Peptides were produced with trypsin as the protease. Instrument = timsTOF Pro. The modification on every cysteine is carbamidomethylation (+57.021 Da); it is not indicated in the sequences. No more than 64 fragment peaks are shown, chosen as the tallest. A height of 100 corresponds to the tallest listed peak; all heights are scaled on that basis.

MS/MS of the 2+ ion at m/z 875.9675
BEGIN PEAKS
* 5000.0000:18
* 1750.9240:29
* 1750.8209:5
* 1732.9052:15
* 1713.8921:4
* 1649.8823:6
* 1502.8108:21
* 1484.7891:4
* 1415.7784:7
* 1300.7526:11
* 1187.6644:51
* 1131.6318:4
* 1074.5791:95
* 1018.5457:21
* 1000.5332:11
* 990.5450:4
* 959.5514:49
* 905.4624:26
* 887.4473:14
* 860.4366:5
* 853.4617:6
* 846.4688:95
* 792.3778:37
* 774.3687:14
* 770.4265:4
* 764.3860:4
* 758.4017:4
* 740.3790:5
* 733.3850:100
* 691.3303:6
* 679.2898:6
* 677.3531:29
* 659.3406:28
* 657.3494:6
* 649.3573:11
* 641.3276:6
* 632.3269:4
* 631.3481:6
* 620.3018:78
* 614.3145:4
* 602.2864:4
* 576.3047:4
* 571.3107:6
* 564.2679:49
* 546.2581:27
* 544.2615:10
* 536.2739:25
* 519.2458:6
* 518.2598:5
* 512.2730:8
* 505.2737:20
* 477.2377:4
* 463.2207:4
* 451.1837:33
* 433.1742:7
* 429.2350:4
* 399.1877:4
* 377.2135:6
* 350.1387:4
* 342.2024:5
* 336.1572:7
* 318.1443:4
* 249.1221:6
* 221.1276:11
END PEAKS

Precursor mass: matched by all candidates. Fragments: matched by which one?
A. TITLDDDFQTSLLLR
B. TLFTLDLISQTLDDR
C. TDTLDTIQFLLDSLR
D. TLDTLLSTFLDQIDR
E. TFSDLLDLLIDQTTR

E
Matched fragment ions of the b and y series: 1 for A, 2 for B, 1 for C, 1 for D and 21 for E.

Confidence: secure
Ions assigned: 377.2135 y3 | 505.2737 y4 | 620.3018 y5 | 733.3850 y6 | 846.4688 y7 | 959.5514 y8 | 1074.5791 y9 | 1187.6644 y10 | 1300.7526 y11 | 1415.7784 y12 | 1502.8108 y13 | 1649.8823 y14 | 249.1221 b2 | 336.1572 b3 | 451.1837 b4 | 564.2679 b5 | 677.3531 b6 | 792.3778 b7 | 905.4624 b8 | 1018.5457 b9 | 1131.6318 b10 | 602.2864 y5-H2O | 1484.7891 y13-H2O | 318.1443 b3-H2O | 433.1742 b4-H2O | 546.2581 b5-H2O | 659.3406 b6-H2O | 774.3687 b7-H2O | 887.4473 b8-H2O | 1000.5332 b9-H2O | 221.1276 a2 | 536.2739 a5 | 649.3573 a6 | 764.3860 a7 | 1750.9240 precursor | 342.2024 internal-DLL | 429.2350 internal-SDLL | 463.2207 internal-FSDL